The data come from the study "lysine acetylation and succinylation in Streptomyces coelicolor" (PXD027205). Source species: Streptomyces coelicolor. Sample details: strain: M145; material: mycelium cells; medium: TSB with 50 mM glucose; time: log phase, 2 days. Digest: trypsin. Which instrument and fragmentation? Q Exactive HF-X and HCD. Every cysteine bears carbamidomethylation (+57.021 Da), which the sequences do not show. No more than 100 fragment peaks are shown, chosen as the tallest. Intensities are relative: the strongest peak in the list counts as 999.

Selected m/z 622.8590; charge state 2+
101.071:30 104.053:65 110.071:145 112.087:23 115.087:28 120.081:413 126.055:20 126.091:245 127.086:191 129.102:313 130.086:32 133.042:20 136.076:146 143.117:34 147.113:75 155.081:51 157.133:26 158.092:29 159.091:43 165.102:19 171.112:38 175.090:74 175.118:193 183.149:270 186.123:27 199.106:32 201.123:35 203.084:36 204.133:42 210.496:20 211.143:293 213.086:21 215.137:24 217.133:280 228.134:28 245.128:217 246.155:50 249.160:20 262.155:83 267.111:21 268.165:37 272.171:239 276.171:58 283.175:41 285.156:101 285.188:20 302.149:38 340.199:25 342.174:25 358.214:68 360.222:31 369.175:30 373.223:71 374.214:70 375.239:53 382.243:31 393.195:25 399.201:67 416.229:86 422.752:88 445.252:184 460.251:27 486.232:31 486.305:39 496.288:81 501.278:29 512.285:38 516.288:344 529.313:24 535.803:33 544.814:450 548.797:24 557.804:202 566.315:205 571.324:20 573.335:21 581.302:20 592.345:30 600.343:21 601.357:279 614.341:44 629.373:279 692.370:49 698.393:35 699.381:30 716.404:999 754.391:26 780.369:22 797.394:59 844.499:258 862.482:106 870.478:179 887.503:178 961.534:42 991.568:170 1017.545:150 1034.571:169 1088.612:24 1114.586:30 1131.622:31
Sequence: LPFK[Carbamyl]SLAAQAR (prob. 90%)
Molecular formula: C56H93N17O15 | Matched intensity: 53% | Bond coverage: 10 of 10 | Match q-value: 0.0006 | Taxon: Streptomyces coelicolor | Neutral mass: 1243.703 Da | Order not fixed by the main ion series: none
Fragment ions:
716.404 y7
120.081 imm. F
516.288 y5
211.143 b2
217.133 internal PF-CO
629.373 y6
183.149 a2
245.128 internal PF
566.315 y10 2+
557.804 y10-NH3 2+
175.118 y1
445.252 y4
870.478 y8-NH3
887.503 y8
1034.571 y9
1017.545 y9-NH3
416.229 internal PFK[Carbamyl]
374.214 y3
358.214 b3
246.155 y2
614.341 precursor-NH3 2+
512.285 b4-NH3
698.393 y7-H2O
201.123 internal SL
535.803 b10 2+
1131.622 y10
699.381 y7-NH3
101.071 imm. Q
158.092 y1-NH3
340.199 b3-H2O
342.174 internal AAQA
529.313 b4
112.087 imm. R-NH3